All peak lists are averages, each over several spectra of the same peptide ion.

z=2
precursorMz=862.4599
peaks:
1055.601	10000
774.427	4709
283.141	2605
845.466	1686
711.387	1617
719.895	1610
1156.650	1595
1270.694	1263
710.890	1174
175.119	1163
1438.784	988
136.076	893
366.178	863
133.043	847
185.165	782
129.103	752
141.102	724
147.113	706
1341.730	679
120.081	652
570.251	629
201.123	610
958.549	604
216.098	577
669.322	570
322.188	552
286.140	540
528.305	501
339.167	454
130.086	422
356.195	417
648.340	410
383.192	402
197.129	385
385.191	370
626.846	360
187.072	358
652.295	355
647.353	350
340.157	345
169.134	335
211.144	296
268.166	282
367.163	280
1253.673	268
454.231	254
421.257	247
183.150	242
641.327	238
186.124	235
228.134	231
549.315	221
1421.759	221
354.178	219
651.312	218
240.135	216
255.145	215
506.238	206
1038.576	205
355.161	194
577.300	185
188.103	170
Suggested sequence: ADVPANTPLAPQQVFR
Match confidence: confident, 99%
PTMs: none
Formula: C77H122N22O23
Calculated monoisotopic mass: 1722.9053 Da
Explained intensity: 78%
Residues the ladder does not order: A1-D2, P11-Q12
Assignments:
imm(F)	120.081
VP-CO internal	169.134
y1	175.119
PL-CO internal	183.150
b2	187.072
NT-CO internal	188.103
VP internal	197.129
PL internal	211.144
NT internal	216.098
QV internal	228.134
VPA internal	268.166
PAN internal	283.141
b3	286.140
y2	322.188
PQQ internal	354.178
QQV internal	356.195
b4	383.192
y3	421.257
b5	454.231
y9²⁺	528.305
y4	549.315
y11-H2O²⁺	626.846
a7	641.327
b7-H2O	651.312
b7-NH3	652.295
b7	669.322
y13-H2O²⁺	710.890
y13-NH3²⁺	711.387
y13²⁺	719.895
y6	774.427
y7	845.466
y8	958.549
y9-NH3	1038.576
y9	1055.601
y10	1156.650
y11-NH3	1253.673
y11	1270.694
y12	1341.730
y13-NH3	1421.759
y13	1438.784

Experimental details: Sample species: Escherichia coli. Fragmentation by HCD.